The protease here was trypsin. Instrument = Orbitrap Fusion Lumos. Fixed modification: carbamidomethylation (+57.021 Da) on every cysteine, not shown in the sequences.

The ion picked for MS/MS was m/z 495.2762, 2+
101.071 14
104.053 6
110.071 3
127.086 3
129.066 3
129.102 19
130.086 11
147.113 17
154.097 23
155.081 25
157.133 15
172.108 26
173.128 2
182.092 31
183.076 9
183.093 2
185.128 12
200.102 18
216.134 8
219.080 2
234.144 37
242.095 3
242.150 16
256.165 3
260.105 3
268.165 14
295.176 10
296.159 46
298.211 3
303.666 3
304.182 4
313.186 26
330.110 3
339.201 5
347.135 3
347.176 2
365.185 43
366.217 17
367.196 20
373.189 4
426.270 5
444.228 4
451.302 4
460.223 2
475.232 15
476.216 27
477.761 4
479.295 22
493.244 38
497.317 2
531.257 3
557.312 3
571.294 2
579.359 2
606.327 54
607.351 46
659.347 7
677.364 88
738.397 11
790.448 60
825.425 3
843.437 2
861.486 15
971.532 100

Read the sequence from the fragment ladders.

In neutral form, the 2+ precursor at m/z 495.2762 has a mass of 988.538 Da.

Series: y; read from: C-terminus; start: water plus a proton (19.018):
y1 147.113: +128.095 = K
y2 234.144: +87.031 = S
y3 365.185: +131.041 = M
y4 493.244: +128.059 = Q
y5 606.327: +113.083 = L/I
y6 677.364: +71.037 = A
y7 790.448: +113.084 = L/I
y8 861.486: +71.038 = A
From the last y ion to the intact peptide (MH+): 128.06 = Q

From a start of one proton (1.007), the b ions read from the N-terminal end:
b2 200.102: +199.095 = a gap that could be A + Q
b3 313.186: +113.084 = L/I
b? 843.437: +530.251 = an unresolved gap
MH+ minus water minus the last b ion: 128.10 = K

Matched to QALALQMSK, 988.538 Da calc. Caveat: nothing in these steps tells L from I.

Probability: 0.99
Peaks accounted for: a1 (101.071), imm M (104.053), y1-H2O (129.102), y1-NH3 (130.086), y1 (147.113), internal-AL-CO (157.133), a2 (172.108), b2-H2O (182.092), b2-NH3 (183.076), internal-AL (185.128), b2 (200.102), y2-H2O (216.134), internal-MS (219.080), y2 (234.144), internal-LQ (242.150), internal-ALA (256.165), internal-QM (260.105), b3-H2O (295.176), b3-NH3 (296.159), internal-LAL (298.211), y5 2+ (303.666), b3 (313.186), y3-H2O (347.176), y3 (365.185), b4-H2O (366.217), b4-NH3 (367.196), internal-LQM (373.189), internal-LALQ (426.270), internal-ALQM (444.228), internal-LQMS (460.223), y4-H2O (475.232), y4-NH3 (476.216), b5-H2O (479.295), y4 (493.244), y5 (606.327), b6-H2O (607.351), y6-H2O (659.347), y6 (677.364), b7-H2O (738.397), y7 (790.448), b8-H2O (825.425), b8 (843.437), y8 (861.486)